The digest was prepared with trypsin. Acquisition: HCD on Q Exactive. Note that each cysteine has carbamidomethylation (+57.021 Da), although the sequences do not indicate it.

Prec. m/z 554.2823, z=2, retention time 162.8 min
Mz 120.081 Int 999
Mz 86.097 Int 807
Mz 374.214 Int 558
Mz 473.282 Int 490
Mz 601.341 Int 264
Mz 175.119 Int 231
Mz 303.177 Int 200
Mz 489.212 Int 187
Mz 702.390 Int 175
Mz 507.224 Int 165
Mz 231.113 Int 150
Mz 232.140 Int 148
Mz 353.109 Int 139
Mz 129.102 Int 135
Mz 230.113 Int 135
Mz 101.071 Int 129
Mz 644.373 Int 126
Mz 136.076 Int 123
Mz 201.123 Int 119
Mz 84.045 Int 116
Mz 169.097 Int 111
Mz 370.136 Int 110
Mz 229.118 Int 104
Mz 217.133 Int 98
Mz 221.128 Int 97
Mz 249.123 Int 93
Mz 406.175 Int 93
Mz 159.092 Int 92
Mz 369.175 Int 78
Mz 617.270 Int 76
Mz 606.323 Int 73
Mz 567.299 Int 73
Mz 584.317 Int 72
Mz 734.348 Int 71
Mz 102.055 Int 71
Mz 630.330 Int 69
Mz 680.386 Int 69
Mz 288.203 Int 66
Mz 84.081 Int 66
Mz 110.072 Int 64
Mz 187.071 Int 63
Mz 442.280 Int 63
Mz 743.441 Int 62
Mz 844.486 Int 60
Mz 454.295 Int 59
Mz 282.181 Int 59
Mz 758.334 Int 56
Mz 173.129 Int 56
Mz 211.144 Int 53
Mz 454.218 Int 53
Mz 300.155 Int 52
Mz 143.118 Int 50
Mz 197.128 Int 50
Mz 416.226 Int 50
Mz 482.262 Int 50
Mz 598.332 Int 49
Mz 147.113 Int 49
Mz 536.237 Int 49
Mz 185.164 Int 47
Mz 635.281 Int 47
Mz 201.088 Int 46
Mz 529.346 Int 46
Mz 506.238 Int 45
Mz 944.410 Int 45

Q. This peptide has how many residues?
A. The peptide is 10 residues long.

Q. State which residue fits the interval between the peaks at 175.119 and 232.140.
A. The gap equals 57.021 and corresponds to glycine (G), which has a residue mass of 57.021.

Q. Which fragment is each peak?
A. y(1) +R (175.119); y(2) +G (232.140); y(3) +A (303.177); y(4) +A (374.214); y(5) +V (473.282); y(6) +Q (601.341); y(7) +T (702.390); b(3) +(pyro)-QFF (406.175); b(4) +T (507.224); b(5) +Q (635.281); b(6) +V (734.348); y(6)-NH3 (584.317); y(8)-H2O++ (416.226); b(4)-H2O (489.212); b(5)-H2O (617.270); a(1) (84.045); a(2) (231.113); FT-CO internal (221.128); TQ internal (230.113); FT internal (249.123); immonium Q (101.071); immonium F (120.081)

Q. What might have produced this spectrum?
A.
- (pyro)-QFFTQVAAGR	0.99

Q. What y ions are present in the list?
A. y1, y2, y3, y4, y5, y6 and y7.

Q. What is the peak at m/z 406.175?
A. The ion observed at m/z 406.175 is b(3). It represents the first 3 residues (QFF), charge 1+.